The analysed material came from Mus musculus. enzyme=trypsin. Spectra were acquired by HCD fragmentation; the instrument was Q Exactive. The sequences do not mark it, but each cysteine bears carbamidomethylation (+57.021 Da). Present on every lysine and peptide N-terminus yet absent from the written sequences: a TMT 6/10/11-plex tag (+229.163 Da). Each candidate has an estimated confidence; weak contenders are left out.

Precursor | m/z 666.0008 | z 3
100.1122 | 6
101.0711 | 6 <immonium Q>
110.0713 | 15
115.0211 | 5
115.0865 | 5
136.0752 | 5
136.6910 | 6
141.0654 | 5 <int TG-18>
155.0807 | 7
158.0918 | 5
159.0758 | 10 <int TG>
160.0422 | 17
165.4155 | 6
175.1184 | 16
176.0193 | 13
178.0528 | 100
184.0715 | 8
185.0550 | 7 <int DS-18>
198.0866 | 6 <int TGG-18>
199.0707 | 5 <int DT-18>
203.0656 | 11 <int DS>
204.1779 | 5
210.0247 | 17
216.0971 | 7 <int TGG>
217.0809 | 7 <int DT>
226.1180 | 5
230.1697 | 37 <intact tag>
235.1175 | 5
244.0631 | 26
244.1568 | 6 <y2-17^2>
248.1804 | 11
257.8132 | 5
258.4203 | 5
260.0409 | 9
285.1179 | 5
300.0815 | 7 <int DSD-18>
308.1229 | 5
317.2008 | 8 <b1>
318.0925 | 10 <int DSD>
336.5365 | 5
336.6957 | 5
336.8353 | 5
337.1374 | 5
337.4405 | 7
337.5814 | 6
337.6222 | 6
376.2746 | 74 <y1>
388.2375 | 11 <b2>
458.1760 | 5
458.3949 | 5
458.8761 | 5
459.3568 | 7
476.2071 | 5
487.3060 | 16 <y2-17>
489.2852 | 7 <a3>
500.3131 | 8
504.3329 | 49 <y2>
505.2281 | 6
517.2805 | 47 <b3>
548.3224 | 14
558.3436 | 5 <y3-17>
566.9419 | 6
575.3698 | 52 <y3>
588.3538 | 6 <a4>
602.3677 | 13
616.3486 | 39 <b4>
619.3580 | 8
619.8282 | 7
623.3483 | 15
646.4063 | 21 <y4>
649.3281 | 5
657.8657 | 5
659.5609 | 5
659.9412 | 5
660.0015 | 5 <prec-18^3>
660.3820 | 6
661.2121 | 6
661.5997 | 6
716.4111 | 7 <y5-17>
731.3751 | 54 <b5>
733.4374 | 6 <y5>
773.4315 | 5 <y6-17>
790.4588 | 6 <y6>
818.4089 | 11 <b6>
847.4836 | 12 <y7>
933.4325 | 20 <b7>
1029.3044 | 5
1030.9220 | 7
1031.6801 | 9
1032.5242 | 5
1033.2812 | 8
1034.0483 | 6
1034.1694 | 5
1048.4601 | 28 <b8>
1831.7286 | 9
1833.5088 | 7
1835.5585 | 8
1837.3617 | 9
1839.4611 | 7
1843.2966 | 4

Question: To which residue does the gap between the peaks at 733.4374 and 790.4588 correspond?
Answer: For a gap of 57.0214, the match is glycine (G), with residue mass 57.0215.

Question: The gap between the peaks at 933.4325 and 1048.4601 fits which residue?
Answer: The two peaks differ by 115.0276; this matches aspartate (D), residue mass 115.0269.

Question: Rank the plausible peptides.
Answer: SAEVDSDDTGGSAAQK - 99%

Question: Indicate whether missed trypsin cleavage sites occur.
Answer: Missed cleavages: none.

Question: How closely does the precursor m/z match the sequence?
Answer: The m/z should be 666.0006 in theory, so the error is +0.4 ppm.

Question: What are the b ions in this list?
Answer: b1, b2, b3, b4, b5, b6, b7 and b8.

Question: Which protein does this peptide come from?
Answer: Kinesin-1 heavy chain (Kif5b, Q61768), residues 814 to 829.